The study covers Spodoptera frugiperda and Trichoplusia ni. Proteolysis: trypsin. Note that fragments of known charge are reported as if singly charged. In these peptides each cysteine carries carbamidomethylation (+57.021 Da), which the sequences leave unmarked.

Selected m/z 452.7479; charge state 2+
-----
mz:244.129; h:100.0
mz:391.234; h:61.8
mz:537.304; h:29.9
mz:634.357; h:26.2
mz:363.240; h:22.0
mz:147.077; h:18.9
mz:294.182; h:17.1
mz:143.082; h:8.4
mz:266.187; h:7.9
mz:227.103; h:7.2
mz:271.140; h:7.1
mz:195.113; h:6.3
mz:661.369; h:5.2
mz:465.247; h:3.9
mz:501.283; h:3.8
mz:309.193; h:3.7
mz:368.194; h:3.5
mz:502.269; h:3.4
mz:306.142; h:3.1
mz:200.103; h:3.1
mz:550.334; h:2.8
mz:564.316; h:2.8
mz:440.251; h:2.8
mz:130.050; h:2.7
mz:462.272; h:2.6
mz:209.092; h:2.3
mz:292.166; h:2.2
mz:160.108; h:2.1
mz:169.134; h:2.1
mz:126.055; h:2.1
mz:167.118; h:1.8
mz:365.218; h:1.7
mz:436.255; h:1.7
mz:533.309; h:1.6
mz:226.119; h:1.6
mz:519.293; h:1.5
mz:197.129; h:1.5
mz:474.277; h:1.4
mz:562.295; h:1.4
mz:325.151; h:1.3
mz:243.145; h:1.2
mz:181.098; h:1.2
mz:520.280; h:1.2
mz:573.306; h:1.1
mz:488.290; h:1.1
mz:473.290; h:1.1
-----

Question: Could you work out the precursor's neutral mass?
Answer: The expression (m/z − 1.00728) × 2 evaluates to 903.481 Da.

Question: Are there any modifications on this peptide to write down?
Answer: No, none to report.

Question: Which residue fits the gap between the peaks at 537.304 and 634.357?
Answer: A difference of 97.053 is observed; it matches proline (P), residue mass 97.053.

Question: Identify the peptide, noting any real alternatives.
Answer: AAQPPPVPQ
Confidence: very strong

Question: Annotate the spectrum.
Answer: 130.050 y1-NH3, 143.082 b2, 147.077 y1, 167.118 int. PP-CO, 169.134 int. PV-CO, 195.113 int. PP, 197.129 int. PV, 200.103 int. AQ, 226.119 y2-H2O, 227.103 y2-NH3, 243.145 a3, 244.129 y2, 271.140 b3, 292.166 int. PPP, 294.182 int. PPV, 368.194 b4, 391.234 int. PPPV, 440.251 y4, 465.247 b5, 488.290 int. PPPVP, 520.280 y5-NH3, 537.304 y5, 562.295 b6, 634.357 y6, 661.369 b7

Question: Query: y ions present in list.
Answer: y1, y2, y4, y5 and y6.

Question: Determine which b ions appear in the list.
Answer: b2, b3, b4, b5, b6 and b7.